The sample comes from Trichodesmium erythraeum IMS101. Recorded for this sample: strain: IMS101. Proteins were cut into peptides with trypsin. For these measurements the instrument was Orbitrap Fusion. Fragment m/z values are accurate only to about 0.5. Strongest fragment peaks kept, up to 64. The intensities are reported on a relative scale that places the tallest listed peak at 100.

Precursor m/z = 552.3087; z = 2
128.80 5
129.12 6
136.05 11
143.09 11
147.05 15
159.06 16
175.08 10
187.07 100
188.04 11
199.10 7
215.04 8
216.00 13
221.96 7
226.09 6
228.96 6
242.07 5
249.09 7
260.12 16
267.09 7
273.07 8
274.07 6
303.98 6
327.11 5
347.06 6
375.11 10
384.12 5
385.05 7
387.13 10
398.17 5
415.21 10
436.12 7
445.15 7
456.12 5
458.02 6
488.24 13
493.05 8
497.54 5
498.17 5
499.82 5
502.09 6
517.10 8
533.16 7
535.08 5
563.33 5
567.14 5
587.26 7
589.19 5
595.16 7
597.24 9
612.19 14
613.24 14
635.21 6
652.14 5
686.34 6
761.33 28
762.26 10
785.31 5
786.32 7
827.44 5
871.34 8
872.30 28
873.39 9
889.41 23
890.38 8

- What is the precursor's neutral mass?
  Using (m/z − 1.00728) × 2, the mass is 1102.603 Da.

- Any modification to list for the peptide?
  No reportable modification.

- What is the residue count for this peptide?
  It has 9 residues.

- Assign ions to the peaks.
  187.07 -> a2, 872.30 -> y7-NH3, 761.33 -> y6, 889.41 -> y7, 159.06 -> Imm-W, 260.12 -> y2, 147.05 -> y1, 488.24 -> y4, 375.11 -> y3, 762.26 -> y6 isotope, 873.39 -> y7-NH3 isotope, 215.04 -> b2, 890.38 -> y7 isotope, 871.34 -> y7-H2O, 445.15 -> y7++, 129.12 -> y1-H2O, 242.07 -> y2-H2O

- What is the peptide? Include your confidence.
  TIQSWLDIK - secure

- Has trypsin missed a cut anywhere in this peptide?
  Zero.

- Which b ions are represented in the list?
  b2.

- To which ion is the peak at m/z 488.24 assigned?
  m/z 488.24, ion y4, the last 4 residues (LDIK), charge 1+.